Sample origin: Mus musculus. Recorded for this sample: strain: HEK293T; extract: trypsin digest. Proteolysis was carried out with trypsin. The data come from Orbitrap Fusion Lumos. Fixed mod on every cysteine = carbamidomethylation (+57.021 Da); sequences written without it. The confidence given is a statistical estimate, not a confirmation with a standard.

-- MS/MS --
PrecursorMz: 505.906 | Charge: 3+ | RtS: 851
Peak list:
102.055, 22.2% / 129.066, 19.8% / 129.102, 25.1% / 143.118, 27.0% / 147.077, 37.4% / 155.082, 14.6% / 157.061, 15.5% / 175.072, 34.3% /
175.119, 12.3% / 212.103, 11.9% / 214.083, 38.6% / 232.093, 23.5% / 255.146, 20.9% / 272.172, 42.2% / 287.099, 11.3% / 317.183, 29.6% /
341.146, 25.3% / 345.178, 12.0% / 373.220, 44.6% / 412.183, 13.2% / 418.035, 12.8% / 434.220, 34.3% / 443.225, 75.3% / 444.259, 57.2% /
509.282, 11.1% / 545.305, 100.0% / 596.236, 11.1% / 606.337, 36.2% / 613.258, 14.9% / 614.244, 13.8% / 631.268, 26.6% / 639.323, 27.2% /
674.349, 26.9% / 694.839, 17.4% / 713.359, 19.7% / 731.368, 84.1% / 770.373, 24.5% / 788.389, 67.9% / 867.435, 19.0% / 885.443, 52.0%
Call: SSGIGDNPGGETATPR
Confidence: 99%
Molecular formula: C60H98N20O26 | Calculated mass: 1514.6961 Da | Explained intensity: 83% | Backbone bonds with an ion: 12 of 15 | Source protein: Lipopolysaccharide-responsive and beige-like anchor protein (Lrba, Q9ESE1) | Position in protein: 2668-2683 | Taxon: Mus musculus | Stretches of unproven order: G5-N7
Identified fragments: 175.119 y1 | 272.172 y2 | 373.220 y3 | 444.259 y4 | 545.305 y5 | 674.349 y6 | 731.368 y7 | 788.389 y8 | 885.443 y9 | 443.225 y9²⁺ | 175.072 b2 | 232.093 b3 | 345.178 b4 | 631.268 b7 | 255.146 y2-NH3 | 713.359 y7-H2O | 770.373 y8-H2O | 867.435 y9-H2O | 434.220 y9-H2O²⁺ | 157.061 b2-H2O | 214.083 b3-H2O | 613.258 b7-H2O | 614.244 b7-NH3 | 147.077 a2 | 317.183 a4 | 155.082 PG internal | 212.103 NP internal | 287.099 GDN internal | 341.146 PGGE internal | 102.055 immonium E